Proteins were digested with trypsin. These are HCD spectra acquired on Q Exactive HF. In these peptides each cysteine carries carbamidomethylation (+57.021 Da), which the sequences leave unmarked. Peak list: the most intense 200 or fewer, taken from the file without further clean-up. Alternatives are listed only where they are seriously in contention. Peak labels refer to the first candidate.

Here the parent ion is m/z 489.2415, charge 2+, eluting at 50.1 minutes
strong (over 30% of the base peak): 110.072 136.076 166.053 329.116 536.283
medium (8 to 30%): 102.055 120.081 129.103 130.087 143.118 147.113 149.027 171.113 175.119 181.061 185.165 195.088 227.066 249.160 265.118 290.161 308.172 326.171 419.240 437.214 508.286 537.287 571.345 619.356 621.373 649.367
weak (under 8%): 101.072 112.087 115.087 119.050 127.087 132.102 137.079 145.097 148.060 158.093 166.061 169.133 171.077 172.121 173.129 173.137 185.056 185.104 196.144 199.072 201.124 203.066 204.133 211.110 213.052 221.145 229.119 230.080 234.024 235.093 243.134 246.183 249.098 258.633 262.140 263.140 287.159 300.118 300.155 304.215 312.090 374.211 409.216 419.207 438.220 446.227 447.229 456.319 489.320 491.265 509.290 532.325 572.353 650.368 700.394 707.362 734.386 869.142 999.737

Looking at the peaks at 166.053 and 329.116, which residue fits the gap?
Peak-to-peak difference 163.063; matches tyrosine (Y), residue mass 163.063.

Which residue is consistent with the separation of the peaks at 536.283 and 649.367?
The step is 113.084; leucine or isoleucine (L/I) has residue mass 113.084 and matches it.

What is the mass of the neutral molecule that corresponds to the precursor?
Applying (m/z − 1.00728) × 2 yields 976.468 Da.

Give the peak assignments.
166.053 y1+, 329.116 y2+, 195.088 b2+, 308.172 b3+, 437.214 b4+, 536.283 b5+, 649.367 b6+, 265.118 y2-CH4SO+, 290.161 b3-H2O+, 419.207 b4-H2O+, 508.286 a5+, 621.373 a6+, 143.118 int. GL-CO, 171.113 int. GL, 201.124 int. EV-CO, 211.110 int. EV-H2O, 229.119 int. EV, 243.134 int. LE, 300.155 int. GLE, 102.055 imm(E), 110.072 imm(H), 136.076 imm(Y), 137.079 imm(Y) isotope, 438.220 b4+ isotope, 509.290 a5+ isotope, 537.287 b5+ isotope, 650.368 b6+ isotope

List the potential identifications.
HGLEVIYM[Oxidation]
Conf.: high, 99%

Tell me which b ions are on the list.
b2, b3, b4, b5 and b6.

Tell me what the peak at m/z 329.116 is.
m/z 329.116 = y2+; the last 2 residues (YM), charge 1+.

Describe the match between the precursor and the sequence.
theoretical_mz=489.2417; error=-0.4 ppm.